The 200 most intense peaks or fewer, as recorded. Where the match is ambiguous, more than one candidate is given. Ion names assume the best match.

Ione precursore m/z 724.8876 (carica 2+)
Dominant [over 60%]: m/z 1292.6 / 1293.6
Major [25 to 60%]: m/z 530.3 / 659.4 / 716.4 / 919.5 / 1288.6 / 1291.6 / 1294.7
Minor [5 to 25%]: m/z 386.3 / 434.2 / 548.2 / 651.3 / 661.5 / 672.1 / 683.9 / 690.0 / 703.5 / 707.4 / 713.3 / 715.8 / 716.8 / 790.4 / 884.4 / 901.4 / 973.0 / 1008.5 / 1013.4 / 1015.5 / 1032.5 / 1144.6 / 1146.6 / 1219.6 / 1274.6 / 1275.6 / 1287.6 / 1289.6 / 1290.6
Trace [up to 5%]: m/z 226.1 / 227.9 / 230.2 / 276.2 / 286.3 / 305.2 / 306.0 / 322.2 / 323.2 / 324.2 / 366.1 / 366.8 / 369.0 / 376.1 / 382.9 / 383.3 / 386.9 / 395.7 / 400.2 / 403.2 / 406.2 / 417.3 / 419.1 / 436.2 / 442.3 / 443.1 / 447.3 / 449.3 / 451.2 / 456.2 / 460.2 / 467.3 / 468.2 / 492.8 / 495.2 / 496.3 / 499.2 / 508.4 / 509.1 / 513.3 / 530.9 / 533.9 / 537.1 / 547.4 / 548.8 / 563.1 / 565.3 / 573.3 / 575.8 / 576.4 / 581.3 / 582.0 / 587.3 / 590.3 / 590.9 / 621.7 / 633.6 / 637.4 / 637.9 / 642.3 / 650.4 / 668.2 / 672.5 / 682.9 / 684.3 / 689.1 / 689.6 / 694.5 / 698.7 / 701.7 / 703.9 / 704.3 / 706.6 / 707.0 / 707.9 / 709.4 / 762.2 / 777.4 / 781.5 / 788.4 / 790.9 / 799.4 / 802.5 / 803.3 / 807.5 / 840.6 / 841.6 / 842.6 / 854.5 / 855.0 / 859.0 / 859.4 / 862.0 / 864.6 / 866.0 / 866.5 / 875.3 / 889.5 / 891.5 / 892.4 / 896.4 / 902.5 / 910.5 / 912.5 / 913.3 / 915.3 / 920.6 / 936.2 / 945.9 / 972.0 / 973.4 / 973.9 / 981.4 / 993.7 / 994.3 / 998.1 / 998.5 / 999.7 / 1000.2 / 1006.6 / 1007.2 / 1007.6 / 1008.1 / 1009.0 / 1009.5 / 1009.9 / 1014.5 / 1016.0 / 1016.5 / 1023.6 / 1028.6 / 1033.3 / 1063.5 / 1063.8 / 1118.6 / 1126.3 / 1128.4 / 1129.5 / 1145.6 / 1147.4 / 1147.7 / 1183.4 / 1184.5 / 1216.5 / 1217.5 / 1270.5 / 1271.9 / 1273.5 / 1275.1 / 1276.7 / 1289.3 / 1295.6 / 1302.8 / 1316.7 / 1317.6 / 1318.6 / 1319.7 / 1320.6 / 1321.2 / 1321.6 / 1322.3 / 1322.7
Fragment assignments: 400.2 (y3-NH3) | 417.3 (y3) | 434.2 (b1) | 530.3 (y4 or b2-H2O) | 548.2 (b2) | 642.3 (y5-NH3) | 659.4 (y5) | 661.5 (b3) | 715.8 (p-H2O²⁺) | 788.4 (y6) | 790.4 (b4) | 884.4 (y7-NH3) | 891.5 (a5) | 919.5 (b5) | 920.6 (b5 M+1) | 1015.5 (y8) | 1032.5 (b6) | 1146.6 (b7) | 1274.6 (b8)
Possible sequences:
  (+304.21)-ENLEELNQR, near certain
Precursor mass error: +1.0 ppm
Share of listed intensity explained: 23%
Bonds covered: 8 of 8
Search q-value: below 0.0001
Stretches of unproven order: none

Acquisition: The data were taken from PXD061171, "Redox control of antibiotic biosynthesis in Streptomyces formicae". Species: Streptomyces formicae. Sample conditions: material: whole-cell biomass; medium: SFM agar; time: 5 days growth. Proteins were digested with trypsin. Data were collected with CID fragmentation on Orbitrap Eclipse. Low-resolution MS/MS; allow 0.5 m/z on fragment masses.